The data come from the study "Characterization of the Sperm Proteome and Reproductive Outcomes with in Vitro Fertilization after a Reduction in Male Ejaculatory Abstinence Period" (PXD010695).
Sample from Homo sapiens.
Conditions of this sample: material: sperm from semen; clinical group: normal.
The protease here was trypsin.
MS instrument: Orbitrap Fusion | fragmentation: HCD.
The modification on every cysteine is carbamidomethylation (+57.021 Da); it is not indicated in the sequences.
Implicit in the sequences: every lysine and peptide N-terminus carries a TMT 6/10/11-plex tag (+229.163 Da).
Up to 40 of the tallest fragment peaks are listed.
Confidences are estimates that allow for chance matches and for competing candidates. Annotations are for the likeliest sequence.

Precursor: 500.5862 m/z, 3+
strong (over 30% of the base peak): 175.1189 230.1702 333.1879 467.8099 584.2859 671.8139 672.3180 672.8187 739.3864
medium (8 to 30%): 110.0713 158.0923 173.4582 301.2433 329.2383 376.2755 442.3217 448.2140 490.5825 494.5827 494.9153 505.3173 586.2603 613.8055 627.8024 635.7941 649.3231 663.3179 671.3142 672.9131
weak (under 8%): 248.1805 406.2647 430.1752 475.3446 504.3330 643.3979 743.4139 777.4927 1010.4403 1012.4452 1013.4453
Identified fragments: 175.12 (y(1) +R); 333.19 (y(3) +SA); 586.26 (y(11)++); 329.24 (b(1) +V); 442.32 (b(2) +I); 643.40 (b(5) +GSG); 158.09 (y(1)-NH3); 301.24 (a(1)); 494.58 (precursor-H2O+++); 494.92 (precursor-NH3+++); 230.17 (tag ion)
Best hit: VIGSGCNLDSAR + a sodium ion in place of a proton (+21.982 Da) (site open)
Certainty: tentative
Lower-ranked matches: none found